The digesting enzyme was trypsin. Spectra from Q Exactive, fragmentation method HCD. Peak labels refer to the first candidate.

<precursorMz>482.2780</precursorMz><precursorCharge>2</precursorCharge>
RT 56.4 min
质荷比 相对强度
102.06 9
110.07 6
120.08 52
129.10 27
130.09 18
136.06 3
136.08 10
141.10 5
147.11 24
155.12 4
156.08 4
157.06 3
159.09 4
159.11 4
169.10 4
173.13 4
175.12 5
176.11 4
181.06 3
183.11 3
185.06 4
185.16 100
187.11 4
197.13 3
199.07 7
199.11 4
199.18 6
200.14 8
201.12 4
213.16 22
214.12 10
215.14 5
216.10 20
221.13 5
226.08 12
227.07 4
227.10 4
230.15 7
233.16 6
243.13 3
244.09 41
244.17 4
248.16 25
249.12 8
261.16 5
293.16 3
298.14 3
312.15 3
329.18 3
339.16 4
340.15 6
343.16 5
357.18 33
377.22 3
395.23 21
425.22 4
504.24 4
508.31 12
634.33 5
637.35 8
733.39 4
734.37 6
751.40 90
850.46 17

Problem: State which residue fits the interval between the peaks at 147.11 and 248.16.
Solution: The distance between the peaks is 101.05, which fits the residue mass of threonine (T), 101.05.

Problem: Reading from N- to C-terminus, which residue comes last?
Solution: That is lysine (K).

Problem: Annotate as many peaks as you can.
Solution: {"102.06": "immonium E", "120.08": "immonium F", "129.10": "y1-H2O", "130.09": "y1-NH3", "147.11": "y1", "185.16": "a2", "213.16": "b2", "214.12": "int. VN", "215.14": "int. EL-CO", "216.10": "int. NE-CO", "221.13": "int. FT-CO", "226.08": "int. NE-H2O", "230.15": "y2-H2O", "233.16": "int. LF-CO", "243.13": "int. EL", "244.09": "int. NE", "248.16": "y2", "249.12": "int. FT", "261.16": "int. LF", "339.16": "int. NEL-H2O", "343.16": "int. VNE", "357.18": "int. NEL", "377.22": "y3-H2O", "395.23": "y3", "504.24": "int. NELF", "508.31": "y4", "637.35": "y5", "733.39": "y6-H2O", "734.37": "y6-NH3", "751.40": "y6", "850.46": "y7"}

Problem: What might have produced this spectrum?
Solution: LVNELFTK
Confidence: firm

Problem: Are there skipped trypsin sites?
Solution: No.

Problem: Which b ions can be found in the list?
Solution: b2.